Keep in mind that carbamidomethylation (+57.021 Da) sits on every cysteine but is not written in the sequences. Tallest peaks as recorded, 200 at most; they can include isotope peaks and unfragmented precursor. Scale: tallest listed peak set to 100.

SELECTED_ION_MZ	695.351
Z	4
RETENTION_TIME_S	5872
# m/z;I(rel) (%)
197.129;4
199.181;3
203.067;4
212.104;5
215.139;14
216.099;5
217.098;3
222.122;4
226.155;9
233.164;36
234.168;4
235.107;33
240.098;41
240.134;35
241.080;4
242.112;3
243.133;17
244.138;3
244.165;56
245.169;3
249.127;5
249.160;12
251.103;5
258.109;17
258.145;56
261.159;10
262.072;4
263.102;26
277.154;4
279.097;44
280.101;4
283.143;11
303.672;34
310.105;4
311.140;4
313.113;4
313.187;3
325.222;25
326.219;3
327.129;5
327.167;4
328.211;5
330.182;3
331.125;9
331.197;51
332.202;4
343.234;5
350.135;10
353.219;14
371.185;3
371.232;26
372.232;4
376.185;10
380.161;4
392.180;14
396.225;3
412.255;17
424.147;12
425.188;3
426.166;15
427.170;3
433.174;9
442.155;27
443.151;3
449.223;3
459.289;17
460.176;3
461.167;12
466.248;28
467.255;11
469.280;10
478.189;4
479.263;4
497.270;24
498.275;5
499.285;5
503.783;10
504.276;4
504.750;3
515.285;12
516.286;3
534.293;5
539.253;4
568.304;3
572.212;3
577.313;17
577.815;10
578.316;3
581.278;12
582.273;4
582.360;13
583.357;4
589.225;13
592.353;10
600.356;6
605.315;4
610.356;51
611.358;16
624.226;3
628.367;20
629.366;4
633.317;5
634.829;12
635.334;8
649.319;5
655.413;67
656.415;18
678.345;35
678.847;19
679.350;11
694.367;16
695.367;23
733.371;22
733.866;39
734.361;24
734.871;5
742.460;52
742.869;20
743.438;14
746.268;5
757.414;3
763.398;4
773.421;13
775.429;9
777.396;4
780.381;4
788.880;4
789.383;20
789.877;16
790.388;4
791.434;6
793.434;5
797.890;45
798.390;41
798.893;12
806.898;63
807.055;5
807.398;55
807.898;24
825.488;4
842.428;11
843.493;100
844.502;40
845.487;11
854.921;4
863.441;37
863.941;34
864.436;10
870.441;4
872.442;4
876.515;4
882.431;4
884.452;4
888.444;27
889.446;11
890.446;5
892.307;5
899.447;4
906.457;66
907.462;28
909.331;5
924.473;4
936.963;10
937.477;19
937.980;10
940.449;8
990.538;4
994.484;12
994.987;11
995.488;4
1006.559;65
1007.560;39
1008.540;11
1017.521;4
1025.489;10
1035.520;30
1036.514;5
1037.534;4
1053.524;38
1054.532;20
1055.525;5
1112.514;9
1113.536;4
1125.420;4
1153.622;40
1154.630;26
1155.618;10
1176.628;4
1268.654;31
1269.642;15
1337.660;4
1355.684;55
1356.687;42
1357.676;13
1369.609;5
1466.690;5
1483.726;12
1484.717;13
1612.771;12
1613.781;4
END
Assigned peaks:
mz,ion
197.13,internal PV
203.07,internal SD
215.14,internal IE-CO
216.10,internal QS
226.16,y2-H2O
233.16,internal FI-CO
234.17,internal FI-CO M+1
235.11,internal DF-CO
240.10,internal EQ-H2O
240.13,b2-H2O
243.13,internal IE
244.14,internal IE M+1
244.17,y2
245.17,y2 M+1
249.16,internal LY-CO
251.10,internal YD-CO
258.11,internal EQ
258.15,b2
261.16,internal FI
263.10,internal DF
277.15,internal LY
279.10,internal YD
280.10,internal YD M+1
283.14,internal FY-CO
311.14,internal FY
313.11,internal QSD-H2O
313.19,y3-H2O
325.22,internal PVK
327.17,b3-H2O
328.21,y6++
331.13,internal QSD
331.20,y3
332.20,y3 M+1
350.14,internal SDF
376.19,internal DFI
392.18,internal LYD
396.23,b7++
412.26,internal SPVK
426.17,internal YDF
427.17,internal YDF M+1
459.29,y4
497.27,b5-H2O
498.28,b5-H2O M+1
503.78,y9++
515.29,b5
516.29,b5 M+1
539.25,internal LYDF
568.30,y10-H2O++
577.31,y10++
577.82,y10++ M+1
578.32,y10++ M+2
610.36,b6-H2O
611.36,b6-H2O M+1
628.37,b6
629.37,b6 M+1
634.83,y11++
635.33,y11++ M+1
655.41,y6
656.42,y6 M+1
678.35,y12++
678.85,y12++ M+1
679.35,y12++ M+2
733.37,y13-H2O++
733.87,y13-NH3++
734.36,y13-NH3++ M+1
773.42,b7-H2O
791.43,b7
797.89,y14-H2O++
798.39,y14-H2O++ M+1
798.89,y14-H2O++ M+2
806.90,y14++
807.40,y14++ M+1
807.90,y14++ M+2
825.49,y8-H2O
843.49,y8
844.50,y8 M+1
854.92,y15-NH3++
863.44,y15++
863.94,y15++ M+1
864.44,y15++ M+2
888.44,b8-H2O
889.45,b8-H2O M+1
890.45,b8-H2O M+2
906.46,b8
907.46,b8 M+1
936.96,y16++
994.48,y17++
994.99,y17++ M+1
995.49,y17++ M+2
1006.56,y9
1007.56,y9 M+1
1035.52,b9-H2O
1053.52,b9
1054.53,b9 M+1
1153.62,y10
1154.63,y10 M+1
1268.65,y11
1337.66,y12-H2O
1355.68,y12
1356.69,y12 M+1
1483.73,y13
1484.72,y13 M+1
1612.77,y14
1613.78,y14 M+1
Likeliest peptide: EKSGLLYDFIEQSDFYTSPVKSPK - firm
Mods: none
Bond coverage: 17 of 23
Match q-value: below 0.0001
Source protein: Phosphoserine aminotransferase (serC, Q8DSV3)
Protein positions: 271-294
Observed mass: 2777.375 Da
Order not shown by the fragments: E1-K2, S3-L5, T17-S18, P19-V20, P23-K24
Probable co-eluting peptide: ALHDNFSIKEGLMTTIHAYTGDQMVLDGPHR, charge 5, m/z 694.34; its peaks: y4 466.25, y5 581.28, y6 694.37, y7 793.43, y8 924.47

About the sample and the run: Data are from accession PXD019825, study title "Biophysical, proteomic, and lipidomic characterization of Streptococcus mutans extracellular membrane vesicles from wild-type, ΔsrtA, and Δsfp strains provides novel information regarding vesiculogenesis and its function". The sample originates from Streptococcus mutans serotype C. Conditions of this sample: material: cytoplasmic membrane; medium: Terleckyj defined medium; genotype: wild type. The digesting enzyme was trypsin. The instrument used was Q Exactive HF.